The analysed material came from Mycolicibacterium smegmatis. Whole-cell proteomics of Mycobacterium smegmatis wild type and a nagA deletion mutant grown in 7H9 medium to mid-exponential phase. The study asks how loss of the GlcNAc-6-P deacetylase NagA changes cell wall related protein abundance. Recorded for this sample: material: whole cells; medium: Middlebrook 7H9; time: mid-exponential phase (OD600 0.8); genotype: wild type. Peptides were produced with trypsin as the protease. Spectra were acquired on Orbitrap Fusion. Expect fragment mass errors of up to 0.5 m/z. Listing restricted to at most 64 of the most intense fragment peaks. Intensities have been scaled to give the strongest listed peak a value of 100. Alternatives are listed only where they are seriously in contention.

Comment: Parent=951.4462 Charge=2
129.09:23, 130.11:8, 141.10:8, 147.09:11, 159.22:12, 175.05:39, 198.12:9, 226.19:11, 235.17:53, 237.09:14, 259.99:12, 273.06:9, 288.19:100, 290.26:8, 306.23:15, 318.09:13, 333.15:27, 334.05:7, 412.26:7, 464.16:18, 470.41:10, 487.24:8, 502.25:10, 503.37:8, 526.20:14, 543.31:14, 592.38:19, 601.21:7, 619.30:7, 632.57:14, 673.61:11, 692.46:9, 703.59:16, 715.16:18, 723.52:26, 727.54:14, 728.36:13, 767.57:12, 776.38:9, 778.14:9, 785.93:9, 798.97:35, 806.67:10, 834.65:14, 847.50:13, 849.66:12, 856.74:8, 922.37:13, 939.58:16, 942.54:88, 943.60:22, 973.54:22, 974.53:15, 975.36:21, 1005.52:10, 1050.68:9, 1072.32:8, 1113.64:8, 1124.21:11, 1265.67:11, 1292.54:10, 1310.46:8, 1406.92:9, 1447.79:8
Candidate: HPAPQTYEEAADKMWK
Probability: 0.99
Modifications: none; Calculated mass: 1900.8778 Da; Precursor mass error: +0.0 ppm; Intensity explained: 45%; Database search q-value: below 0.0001; Species: Mycolicibacterium smegmatis; Neutral mass: 1900.878 Da; Residues the ladder does not order: H1-P2, P4-T6, Y7-E9, A10-D12
Fragment assignments:
y1-H2O 129.09
y1 147.09
imm. W 159.22
b2 235.17
b3-H2O 288.19
b3 306.23
y2 333.15
y3 464.16
y4 592.38
b6 632.57
a7 767.57
y13²⁺ 798.97
y14²⁺ 834.65
y7 849.66
p-H2O²⁺ 942.54
b12-H2O 1292.54
b12 1310.46